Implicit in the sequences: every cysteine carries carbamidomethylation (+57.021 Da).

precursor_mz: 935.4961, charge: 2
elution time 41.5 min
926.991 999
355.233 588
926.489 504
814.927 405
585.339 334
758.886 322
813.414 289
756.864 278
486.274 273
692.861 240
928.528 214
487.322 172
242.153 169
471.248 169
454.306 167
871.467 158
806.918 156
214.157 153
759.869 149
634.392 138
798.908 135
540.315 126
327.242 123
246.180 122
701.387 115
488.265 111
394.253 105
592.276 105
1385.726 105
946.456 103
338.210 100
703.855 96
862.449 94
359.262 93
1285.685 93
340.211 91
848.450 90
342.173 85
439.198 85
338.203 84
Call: QLLMVGGMDKYFQIVK, 99%
Modified residues: none
Formula: C86H140N20O22S2
Monoisotopic mass: 1868.9892 Da
Precursor mass error: -6.2 ppm
Observed mass: 1868.978 Da
Peak assignments:
mz,ion
214.16,a2
242.15,b2
246.18,y2
327.24,a3
338.21,b3-NH3
355.23,b3
359.26,y3
439.20,internal-YFQ
486.27,b4
487.32,y4
585.34,b5
634.39,y5
692.86,y12++
813.41,b8-NH3
814.93,y14++
862.45,b15++
871.47,y15++
926.49,p-H2O++
926.99,p-NH3++

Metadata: Sampled organism(s): Flavobacterium sp. F52. Sample conditions: strain: DSM2064 (UW101); material: whole cells; medium: minimal A medium with glucose. Proteolysis was carried out with trypsin. Instrument for these spectra: Orbitrap Fusion.